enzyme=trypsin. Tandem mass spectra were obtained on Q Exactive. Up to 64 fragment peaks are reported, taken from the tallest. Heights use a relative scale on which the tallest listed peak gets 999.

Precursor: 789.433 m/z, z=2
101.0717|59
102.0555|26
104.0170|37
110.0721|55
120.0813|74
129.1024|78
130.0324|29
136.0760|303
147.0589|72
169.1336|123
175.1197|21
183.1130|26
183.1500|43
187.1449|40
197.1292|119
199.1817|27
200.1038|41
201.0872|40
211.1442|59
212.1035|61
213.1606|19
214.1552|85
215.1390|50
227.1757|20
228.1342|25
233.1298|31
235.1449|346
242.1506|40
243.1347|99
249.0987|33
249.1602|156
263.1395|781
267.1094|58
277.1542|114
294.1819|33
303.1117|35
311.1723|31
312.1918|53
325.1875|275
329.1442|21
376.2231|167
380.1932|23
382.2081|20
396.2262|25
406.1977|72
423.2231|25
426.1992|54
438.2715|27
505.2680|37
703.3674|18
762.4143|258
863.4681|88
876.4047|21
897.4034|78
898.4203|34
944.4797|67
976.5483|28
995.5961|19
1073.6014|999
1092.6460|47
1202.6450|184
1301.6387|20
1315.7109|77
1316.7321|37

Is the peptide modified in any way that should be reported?
No, none.

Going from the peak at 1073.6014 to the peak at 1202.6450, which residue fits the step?
A difference of 129.0436 is observed; it matches glutamate (E), residue mass 129.0426.

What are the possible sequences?
VYIEPLTPEFLTR [very strong]

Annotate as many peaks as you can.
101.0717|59 unassigned
102.0555|26 imm. E
104.0170|37 unassigned
110.0721|55 unassigned
120.0813|74 imm. F
129.1024|78 unassigned
130.0324|29 unassigned
136.0760|303 imm. Y
147.0589|72 unassigned
169.1336|123 unassigned
175.1197|21 y1
183.1130|26 unassigned
183.1500|43 int PL-CO
187.1449|40 int LT-CO
197.1292|119 int LT-H2O
199.1817|27 unassigned
200.1038|41 unassigned
201.0872|40 unassigned
211.1442|59 int PL
212.1035|61 unassigned
213.1606|19 unassigned
214.1552|85 unassigned
215.1390|50 int LT
227.1757|20 unassigned
228.1342|25 unassigned
233.1298|31 unassigned
235.1449|346 a2
242.1506|40 unassigned
243.1347|99 int IE
249.0987|33 unassigned
249.1602|156 int YI-CO
263.1395|781 b2
267.1094|58 unassigned
277.1542|114 int YI
294.1819|33 int PLT-H2O
303.1117|35 unassigned
311.1723|31 unassigned
312.1918|53 int PLT
325.1875|275 unassigned
329.1442|21 unassigned
376.2231|167 b3
380.1932|23 unassigned
382.2081|20 unassigned
396.2262|25 unassigned
406.1977|72 int YIE
423.2231|25 unassigned
426.1992|54 unassigned
438.2715|27 unassigned
505.2680|37 b4
703.3674|18 unassigned
762.4143|258 y6
863.4681|88 y7
876.4047|21 unassigned
897.4034|78 unassigned
898.4203|34 unassigned
944.4797|67 unassigned
976.5483|28 y8
995.5961|19 unassigned
1073.6014|999 y9
1092.6460|47 unassigned
1202.6450|184 y10
1301.6387|20 unassigned
1315.7109|77 y11
1316.7321|37 unassigned